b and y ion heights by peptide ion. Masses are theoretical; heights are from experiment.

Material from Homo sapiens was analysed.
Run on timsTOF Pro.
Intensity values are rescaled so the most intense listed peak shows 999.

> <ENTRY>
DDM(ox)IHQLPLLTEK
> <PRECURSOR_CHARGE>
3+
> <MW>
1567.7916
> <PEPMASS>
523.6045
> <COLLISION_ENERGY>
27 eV
# mass RelativeIntensity Annotation
350.716 999 y6 2+
540.263 592 b9 2+
378.653 503 b6 2+
700.424 445 y6
539.816 382 y9 2+
603.371 375 y5
490.287 356 y4
628.240 331 b5
711.850 318 b12 2+
377.203 312 y3
727.390 312 y12 2+
869.382 293 b7
669.876 267 y11 2+
756.298 153 b6
813.508 127 y7

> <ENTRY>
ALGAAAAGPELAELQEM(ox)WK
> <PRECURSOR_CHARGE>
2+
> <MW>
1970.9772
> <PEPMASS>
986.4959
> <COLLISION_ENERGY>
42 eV
# mass RelativeIntensity Annotation
455.261 999 b6
526.298 939 b7
313.187 508 b4
737.329 490 y5
922.499 485 b11
1122.579 425 b13
384.224 413 b5
1517.730 377 y13
850.413 353 y6
609.270 335 y4
809.415 311 b10
1050.492 299 y8
993.536 275 b12
1446.693 257 y12
480.228 233 y3
242.150 197 b3
1389.672 185 y11
333.192 180 y2
979.455 168 y7
1363.722 155 b15
583.320 150 b8

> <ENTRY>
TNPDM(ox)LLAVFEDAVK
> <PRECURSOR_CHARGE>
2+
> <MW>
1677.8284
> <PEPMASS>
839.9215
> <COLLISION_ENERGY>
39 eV
# mass RelativeIntensity Annotation
708.356 999 y6
807.425 785 y7
878.462 717 y8
1104.630 671 y10
216.098 640 b2
432.245 595 y4
1463.745 526 y13
246.181 519 y2
317.218 496 y3
1118.555 450 b10
561.288 420 y5
575.213 397 b5
428.178 389 b4
991.546 374 y9
872.418 351 b8
971.487 305 b9
1251.665 297 y11
1366.692 259 y12
313.151 244 b3
688.297 183 b6
801.381 92 b7

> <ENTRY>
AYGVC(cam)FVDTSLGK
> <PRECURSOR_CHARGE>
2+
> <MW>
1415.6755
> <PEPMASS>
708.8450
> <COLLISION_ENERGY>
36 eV
# mass RelativeIntensity Annotation
620.325 999 y6
505.298 838 y5
1182.582 710 y11
1026.492 705 y9
292.129 525 b3
404.250 440 y4
317.218 331 y3
866.462 260 y8
1125.561 256 y10
912.392 227 b8
551.228 223 b5
391.198 218 b4
719.393 199 y7
698.297 151 b6
235.108 114 b2

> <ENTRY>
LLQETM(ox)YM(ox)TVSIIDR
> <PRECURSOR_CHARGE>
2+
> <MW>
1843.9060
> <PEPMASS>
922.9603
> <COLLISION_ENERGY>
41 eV
# mass RelativeIntensity Annotation
603.346 999 y5
290.146 593 y2
803.462 373 y7
516.314 357 y4
702.414 351 y6
484.277 340 b4
403.230 329 y3
1260.596 329 y10
585.324 318 b5
950.498 307 y8
732.360 258 b6
1329.606 258 b11
355.234 252 b3
1361.644 252 y11
227.175 230 b2
895.423 132 b7
1113.561 132 y9
1042.458 66 b8
1242.574 55 b10
1490.687 55 y12

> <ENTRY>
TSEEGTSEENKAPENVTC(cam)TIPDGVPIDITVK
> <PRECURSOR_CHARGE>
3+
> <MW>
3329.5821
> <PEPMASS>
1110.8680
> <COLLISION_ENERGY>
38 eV
# mass RelativeIntensity Annotation
864.466 999 y16 2+
1089.479 922 b20 2+
982.413 717 b18 2+
577.327 640 y11 2+
1032.937 577 b19 2+
785.477 538 y7
575.340 320 y5
821.316 307 b8
921.487 295 y17 2+
1153.646 295 y11
941.567 282 y9
1034.535 154 y19 2+

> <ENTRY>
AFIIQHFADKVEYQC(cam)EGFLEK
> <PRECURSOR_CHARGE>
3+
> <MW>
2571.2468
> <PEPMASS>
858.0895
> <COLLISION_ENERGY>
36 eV
# mass RelativeIntensity Annotation
858.401 999 y14 2+
586.317 677 b10 2+
857.467 664 b7
1121.036 614 y18 2+
1177.578 571 y19 2+
441.705 509 y7 2+
536.308 478 y4
389.239 465 y3
1173.525 440 y9
990.470 416 b16 2+
710.398 403 b6
701.321 391 y11 2+
587.266 348 y9 2+
931.935 335 y15 2+
445.281 310 b4
1064.494 310 y17 2+
928.504 292 b8
276.155 273 y2
700.372 254 b12 2+
722.372 230 y6
332.197 168 b3
1010.461 149 y8
573.340 136 b5
1171.626 136 b10
882.403 74 y7

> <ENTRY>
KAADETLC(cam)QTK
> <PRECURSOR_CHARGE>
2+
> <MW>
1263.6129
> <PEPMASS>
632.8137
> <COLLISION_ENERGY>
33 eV
# mass RelativeIntensity Annotation
616.294 999 b6
994.451 444 y8
271.176 389 b3
649.334 389 y5
386.203 345 b4
889.408 333 b8
1136.525 327 y10
879.424 321 y7
536.250 302 y4
376.219 290 y3
1065.488 278 y9
515.246 240 b5
750.381 228 y6
1118.515 222 b10
729.378 204 b7